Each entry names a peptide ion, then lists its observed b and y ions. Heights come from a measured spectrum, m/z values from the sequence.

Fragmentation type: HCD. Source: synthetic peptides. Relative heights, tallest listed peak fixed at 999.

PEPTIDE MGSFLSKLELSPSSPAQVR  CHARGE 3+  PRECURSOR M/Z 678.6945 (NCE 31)
175.119 148 y1+
189.069 109 b2+
276.101 120 b3+
285.672 144 y5++
329.188 53 y6++
402.246 46 y3+
421.230 503 y8++
423.170 24 b4+
464.746 98 y9++
473.283 55 y4+
497.257 26 b9++
536.254 26 b5+
553.799 23 b10++
570.336 567 y5+
597.315 32 b11++
623.286 27 b6+
657.368 351 y6+
706.399 34 y13++
744.400 446 y7+
749.915 81 y14++
751.381 39 b7+
806.457 61 y15++
841.453 999 y8+
864.465 80 b8+
879.991 28 y16++
880.948 35 b17++
923.507 64 y17++
928.485 294 y9+
952.018 97 y18++
993.507 156 b9+
1041.569 74 y10+
1106.591 79 b10+
1170.611 81 y11+
1193.623 111 b11+
1283.695 29 y12+

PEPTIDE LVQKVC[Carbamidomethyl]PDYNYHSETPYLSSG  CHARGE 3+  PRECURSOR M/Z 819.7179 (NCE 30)
163.071 999 y2+
213.160 297 b2+
250.103 518 y3+
341.218 411 b3+
363.187 58 y4+
469.313 134 b4+
568.382 497 b5+
623.304 142 y6+
728.412 284 b6+
759.364 137 b12++
802.880 200 b13++
853.394 55 y8+
867.401 212 b14++
917.925 866 b15++
940.492 90 b8+
966.451 78 b16++
1047.983 542 b17++
1103.555 51 b9+
1104.525 72 b18++
1217.598 56 b10+
1380.662 74 b11+
1517.721 52 b12+

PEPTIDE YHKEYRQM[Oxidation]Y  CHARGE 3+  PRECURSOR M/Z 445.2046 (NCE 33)
182.081 278 y1+
301.130 999 b2+
329.117 25 y2+
429.224 42 b3+
439.219 154 b6++
503.249 267 b7++
517.242 91 y7++
558.267 94 b4+
576.766 93 b8++
585.772 254 y8++
613.276 59 y4+
776.340 85 y5+
905.382 156 y6+
1033.477 52 y7+

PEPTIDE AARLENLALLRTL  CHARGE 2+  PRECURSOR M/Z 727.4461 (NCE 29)
132.102 50 y1+
143.081 78 b2+
233.150 154 y2+
299.183 258 b3+
384.722 26 b7++
389.251 139 y3+
412.267 28 b4+
420.240 79 b8++
476.782 122 b9++
502.335 124 y4+
533.324 42 b10++
541.309 304 b5+
611.375 999 b11++
615.419 116 y5+
655.352 80 b6+
656.409 111 y11++
661.899 290 b12++
686.456 265 y6+
691.928 57 y12++
839.473 271 b8+
913.583 364 y8+
952.557 345 b9+
1042.625 201 y9+
1065.641 151 b10+
1155.710 296 y10+

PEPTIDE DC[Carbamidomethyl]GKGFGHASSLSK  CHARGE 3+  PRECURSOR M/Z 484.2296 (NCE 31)
147.113 499 y1+
234.145 328 y2+
276.065 287 b2+
365.198 263 y7++
393.709 98 y8++
430.179 457 b8++
465.698 141 b9++
495.754 472 y10++
509.214 209 b10++
521.293 311 y5+
552.730 86 b11++
559.801 118 y11++
588.312 999 y12++
592.330 697 y6+
609.272 99 b12++
652.788 96 b13++
668.327 206 y13++
722.293 135 b7+
729.389 83 y7+
786.410 112 y8+
990.500 84 y10+